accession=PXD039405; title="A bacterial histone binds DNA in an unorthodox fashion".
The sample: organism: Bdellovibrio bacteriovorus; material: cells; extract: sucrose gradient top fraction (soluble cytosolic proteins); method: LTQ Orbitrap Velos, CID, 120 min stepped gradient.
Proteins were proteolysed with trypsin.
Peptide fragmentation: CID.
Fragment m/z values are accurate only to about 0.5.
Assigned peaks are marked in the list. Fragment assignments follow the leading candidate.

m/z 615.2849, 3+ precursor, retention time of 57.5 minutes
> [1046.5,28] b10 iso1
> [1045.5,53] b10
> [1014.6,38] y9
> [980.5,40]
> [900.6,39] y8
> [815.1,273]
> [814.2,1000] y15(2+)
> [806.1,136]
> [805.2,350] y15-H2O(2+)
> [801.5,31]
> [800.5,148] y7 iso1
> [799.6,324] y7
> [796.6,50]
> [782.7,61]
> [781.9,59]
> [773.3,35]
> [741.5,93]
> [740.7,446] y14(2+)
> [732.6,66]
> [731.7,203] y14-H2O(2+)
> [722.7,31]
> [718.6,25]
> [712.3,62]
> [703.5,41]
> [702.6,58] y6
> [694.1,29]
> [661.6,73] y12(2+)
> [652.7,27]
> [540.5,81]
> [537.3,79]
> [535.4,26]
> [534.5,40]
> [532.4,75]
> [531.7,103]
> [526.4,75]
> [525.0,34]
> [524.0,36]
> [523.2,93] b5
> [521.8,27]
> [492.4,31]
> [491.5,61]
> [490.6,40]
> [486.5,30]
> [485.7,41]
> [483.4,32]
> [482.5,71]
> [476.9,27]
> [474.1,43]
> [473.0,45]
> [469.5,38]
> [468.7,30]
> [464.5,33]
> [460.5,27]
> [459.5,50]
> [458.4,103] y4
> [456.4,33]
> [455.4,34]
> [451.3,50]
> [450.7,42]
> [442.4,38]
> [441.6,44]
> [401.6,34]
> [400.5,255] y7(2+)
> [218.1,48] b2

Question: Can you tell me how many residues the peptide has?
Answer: Its length is 17 residues.

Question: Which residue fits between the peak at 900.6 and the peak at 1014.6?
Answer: A difference of 114.0 is observed; it matches asparagine (N), residue mass 114.0.

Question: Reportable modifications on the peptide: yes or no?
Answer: Yes: carbamidomethylation on C2 and oxidation on M3.

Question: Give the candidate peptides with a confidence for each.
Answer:
  GC[Carbamidomethyl]M[Oxidation]GTVHANTPEDAIVR	99%

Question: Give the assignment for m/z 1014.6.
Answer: You are looking at y9 at m/z 1014.6, which corresponds to the last 9 residues (NTPEDAIVR), charge 1+.

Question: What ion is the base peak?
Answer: The peak at m/z 814.2 is y15(2+): the last 15 residues (MGTVHANTPEDAIVR), charge 2+.

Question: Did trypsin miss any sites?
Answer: No site was missed.

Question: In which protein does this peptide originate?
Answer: Pilus assembly protein (AZI87_10410, A0A162H3F4, Bdellovibrio bacteriovorus), residues 244 to 260 (not unique: other genes encoding it, 3).